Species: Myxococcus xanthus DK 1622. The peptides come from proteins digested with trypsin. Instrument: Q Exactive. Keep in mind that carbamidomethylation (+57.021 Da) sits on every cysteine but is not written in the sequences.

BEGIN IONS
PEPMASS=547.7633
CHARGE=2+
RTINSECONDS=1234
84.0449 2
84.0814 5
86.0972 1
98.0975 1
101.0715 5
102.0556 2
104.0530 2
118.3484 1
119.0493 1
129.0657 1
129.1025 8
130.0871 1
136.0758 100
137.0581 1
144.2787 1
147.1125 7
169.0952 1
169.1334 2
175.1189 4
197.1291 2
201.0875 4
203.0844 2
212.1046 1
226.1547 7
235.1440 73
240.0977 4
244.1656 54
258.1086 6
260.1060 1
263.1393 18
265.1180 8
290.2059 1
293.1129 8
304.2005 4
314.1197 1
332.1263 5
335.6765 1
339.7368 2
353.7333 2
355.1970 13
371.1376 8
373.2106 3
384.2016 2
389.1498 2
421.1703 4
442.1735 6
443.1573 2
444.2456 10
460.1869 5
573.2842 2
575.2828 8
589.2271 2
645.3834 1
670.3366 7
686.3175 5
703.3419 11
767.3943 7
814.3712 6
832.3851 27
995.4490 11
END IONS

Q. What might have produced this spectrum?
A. VYEQMAEPK
Conf.: 99%

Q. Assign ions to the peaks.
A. {"84.04": "imm E-H2O", "84.08": "imm K-NH3", "101.07": "imm Q", "102.06": "imm E", "104.05": "imm M", "129.10": "y1-H2O", "130.09": "y1-NH3", "136.08": "imm Y", "147.11": "y1", "201.09": "int(AE)", "203.08": "int(MA)", "226.15": "y2-H2O", "235.14": "a2", "240.10": "int(EQ-H2O)", "244.17": "y2", "258.11": "int(EQ)", "260.11": "int(QM)", "263.14": "b2", "265.12": "int(YE-CO)", "293.11": "int(YE)", "332.13": "int(MAE)", "355.20": "y3-H2O", "371.14": "int(EQM-H2O)", "373.21": "y3", "389.15": "int(EQM)", "421.17": "int(YEQ)", "444.25": "y4", "460.19": "int(EQMA)", "575.28": "y5", "686.32": "y6-NH3", "703.34": "y6", "814.37": "y7-H2O", "832.39": "y7", "995.45": "y8"}

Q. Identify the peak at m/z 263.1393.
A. At m/z 263.1393 the ion is b2, which denotes the first 2 residues (VY), charge 1+.

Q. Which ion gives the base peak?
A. mz=136.0758; ion=imm Y; description=the immonium ion of tyrosine